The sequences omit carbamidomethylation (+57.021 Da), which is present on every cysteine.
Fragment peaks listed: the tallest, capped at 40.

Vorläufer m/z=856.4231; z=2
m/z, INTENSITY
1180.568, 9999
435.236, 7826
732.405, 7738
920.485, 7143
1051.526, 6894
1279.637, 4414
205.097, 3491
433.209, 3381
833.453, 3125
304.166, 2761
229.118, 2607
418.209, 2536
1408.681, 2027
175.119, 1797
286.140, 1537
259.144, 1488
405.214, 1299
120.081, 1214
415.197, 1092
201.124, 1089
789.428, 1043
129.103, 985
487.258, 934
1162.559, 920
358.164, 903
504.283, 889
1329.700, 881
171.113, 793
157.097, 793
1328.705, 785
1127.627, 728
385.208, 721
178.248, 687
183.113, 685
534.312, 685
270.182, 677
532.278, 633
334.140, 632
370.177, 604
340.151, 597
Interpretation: FGVEVEMSTPTVPYR
Confidence in the match: 99%
Could also be: none in contention
Mods: none | Chemical formula: C77H118N18O24S | Calculated mass: 1710.8287 Da | Error: +1.7 ppm | Share of listed intensity explained: 89% | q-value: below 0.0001 | Neutral mass: 1710.832 Da | Stretches of unproven order: F1-G2, P10-V12, P13-Y14
Fragment assignments:
120.081: immonium F
129.103: internal GV-28
157.097: internal GV
175.119: y1
183.113: internal TV-18
201.124: internal TV
205.097: b2
229.118: internal VE
286.140: internal GVE
304.166: b3
340.151: internal EVE-18
358.164: internal EVE
385.208: internal GVEV
405.214: a4
415.197: b4-18
418.209: y3-17
433.209: b4
435.236: y3
504.283: a5
532.278: b5
732.405: y6
833.453: y7
920.485: y8
1051.526: y9
1162.559: y10-18
1180.568: y10
1279.637: y11
1408.681: y12

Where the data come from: The biological material was derived from Moorella thermoacetica ATCC 39073. Experimental condition: strain: ATCC 39073. Proteolysis: trypsin. Spectra from Orbitrap Fusion Lumos, fragmentation method HCD.